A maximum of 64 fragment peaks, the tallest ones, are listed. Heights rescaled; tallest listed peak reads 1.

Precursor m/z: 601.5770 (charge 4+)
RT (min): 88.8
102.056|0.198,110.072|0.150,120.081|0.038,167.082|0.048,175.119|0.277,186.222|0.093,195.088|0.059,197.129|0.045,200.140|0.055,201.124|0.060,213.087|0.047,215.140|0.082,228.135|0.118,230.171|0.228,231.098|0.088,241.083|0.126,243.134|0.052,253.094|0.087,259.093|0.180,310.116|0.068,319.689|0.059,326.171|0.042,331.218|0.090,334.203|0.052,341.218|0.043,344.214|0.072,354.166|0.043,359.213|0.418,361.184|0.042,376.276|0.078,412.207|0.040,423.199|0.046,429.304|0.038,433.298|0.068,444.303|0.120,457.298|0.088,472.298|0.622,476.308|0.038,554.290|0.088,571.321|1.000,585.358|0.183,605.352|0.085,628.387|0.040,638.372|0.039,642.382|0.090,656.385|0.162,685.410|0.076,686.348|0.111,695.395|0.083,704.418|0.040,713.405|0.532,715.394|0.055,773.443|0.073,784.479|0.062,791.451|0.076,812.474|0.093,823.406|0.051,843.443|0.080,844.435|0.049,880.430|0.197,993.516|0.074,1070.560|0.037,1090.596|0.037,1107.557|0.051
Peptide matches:
1. (+229.16)-ELPSGVEELLNLGHDPLADR: 0.99
Modifications: a TMT 6/10/11-plex tag on the N-terminus
Formula: C102[13C]4H172N27[15N]O35
Theoretical neutral mass: 2402.2644 Da
Bonds covered: 14 of 19
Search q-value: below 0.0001
Protein: Major vault protein (Mvp, Q9EQK5)
Residues: 418-437
Neutral mass: 2402.279 Da
Stretches of unproven order: P3-S4, P16-L17, A18-D19
Fragment annotation:
y1+	175.119
y3+	361.184
y5+	571.321
y6+	686.348
y7+	823.406
y7++	412.207
y8+	880.430
y9+	993.516
y10+	1107.557
b1+	359.213
b2+	472.298
b4+	656.385
b5+	713.405
b6+	812.474
b8+	1070.560
b4-H2O+	638.372
b5-H2O+	695.395
a1+	331.218
a2+	444.303
a4+	628.387
a5+	685.410
a6+	784.479
GH internal	195.088
LN-CO internal	200.140
DP internal	213.087
EL-CO internal	215.140
LN internal	228.135
EE-CO internal	231.098
EE-H2O internal	241.083
EL internal	243.134
HD internal	253.094
EE internal	259.093
GHD internal	310.116
DPL internal	326.171
LLN internal	341.218
LGHD internal	423.199
imm. E	102.056
imm. H	110.072
tag ion	230.171

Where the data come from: Source species: Mus musculus. Experimental condition: material: skeletal muscle. Peptides were produced with trypsin as the protease. Tandem mass spectra were obtained on Q Exactive HF.